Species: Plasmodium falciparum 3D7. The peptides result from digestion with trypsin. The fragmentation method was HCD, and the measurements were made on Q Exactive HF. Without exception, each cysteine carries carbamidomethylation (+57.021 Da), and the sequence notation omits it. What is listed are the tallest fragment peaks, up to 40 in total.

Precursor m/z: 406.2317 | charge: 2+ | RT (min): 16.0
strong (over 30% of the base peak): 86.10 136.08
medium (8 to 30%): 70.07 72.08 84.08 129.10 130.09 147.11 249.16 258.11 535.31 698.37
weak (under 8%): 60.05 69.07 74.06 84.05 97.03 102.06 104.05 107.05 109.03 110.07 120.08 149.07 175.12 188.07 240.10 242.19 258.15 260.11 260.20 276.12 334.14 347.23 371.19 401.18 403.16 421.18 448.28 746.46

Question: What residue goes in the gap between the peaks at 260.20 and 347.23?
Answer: The match is serine (S): gap 87.03, residue mass 87.03.

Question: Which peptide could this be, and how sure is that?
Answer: IYSTSLK
Confidence: 99%

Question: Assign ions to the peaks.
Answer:
60.05,S immonium
74.06,T immonium
84.08,K-NH3 immonium
86.10,L/I immonium
129.10,y1-H2O+
130.09,y1-NH3+
136.08,Y immonium
147.11,y1+
242.19,y2-H2O+
249.16,a2+
258.11,int(STS-H2O)
260.20,y2+
276.12,int(STS)
347.23,y3+
448.28,y4+
535.31,y5+
698.37,y6+